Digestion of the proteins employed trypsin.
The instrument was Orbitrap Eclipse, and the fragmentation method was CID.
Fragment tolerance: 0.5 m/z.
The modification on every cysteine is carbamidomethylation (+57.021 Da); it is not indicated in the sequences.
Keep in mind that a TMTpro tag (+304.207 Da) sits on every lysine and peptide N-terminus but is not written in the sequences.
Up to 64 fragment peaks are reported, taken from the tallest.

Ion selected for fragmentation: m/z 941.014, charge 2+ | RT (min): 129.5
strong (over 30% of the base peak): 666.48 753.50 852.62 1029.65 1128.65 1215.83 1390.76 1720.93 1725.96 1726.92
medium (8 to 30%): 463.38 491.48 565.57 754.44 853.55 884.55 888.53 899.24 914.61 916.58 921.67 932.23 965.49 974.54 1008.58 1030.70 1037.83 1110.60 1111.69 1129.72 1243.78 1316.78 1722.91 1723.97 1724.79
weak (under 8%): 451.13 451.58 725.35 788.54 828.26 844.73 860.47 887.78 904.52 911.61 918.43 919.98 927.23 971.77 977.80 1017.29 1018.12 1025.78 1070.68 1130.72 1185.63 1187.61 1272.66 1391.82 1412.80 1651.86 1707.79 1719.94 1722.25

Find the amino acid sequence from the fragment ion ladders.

Precursor m/z 941.014 at 2+ works out to 1880.013 Da neutral mass.

Reading from the C-terminal end, the y series starts at water plus a proton (19.018):
y1 451.58: +432.56 = K(+304.21)
y2 565.57: +113.99 = N
y3 666.48: +100.91 = T
y4 852.62: +186.14 = W
y6 1128.65: +276.03 = a gap that fits E + F, or E + M(+15.99), or L/I + Y (order open)
y7 1243.78: +115.13 = D
y8 1390.76: +146.98 = F
Difference between MH+ and the last y ion: 490.26 = W with the terminal +304.21

The b series goes from the N-terminus, and its starting value is a proton (1.007):
b1 491.48: +490.47 = W with the terminal +304.21
b3 753.50: +262.02 = a gap that fits D + F, or D + M(+15.99), or M + M, or V + Y (order open)
b4 916.58: +163.08 = Y
b5 1029.65: +113.07 = L/I
b6 1215.83: +186.18 = W
b7 1316.78: +100.95 = T
From the end of the b ladder to the whole peptide (MH+, less water): 546.23 = a gap that fits K(+304.21) + N (order open)

The spectrum matches WFDYLWTNK, whose calculated mass is 1880.012 Da. Telling L from I takes more than these masses.

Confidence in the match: very strong, 99%
Labelled peaks: {"b3": 753.50, "y6": 1128.65, "b5": 1029.65, "y4": 852.62, "b6": 1215.83, "y8": 1390.76, "y3": 666.48, "b4": 916.58, "y2": 565.57, "y7": 1243.78, "y6+i": 1129.72, "b5+i": 1030.70, "b7": 1316.78, "y6-NH3": 1111.69, "b3+i": 754.44, "b1": 491.48, "a4": 888.53, "a1": 463.38, "y4+i": 853.55, "precursor-H2O^2": 932.23, "b8-H2O": 1412.80, "y8+i": 1391.82, "a3": 725.35, "y1": 451.58}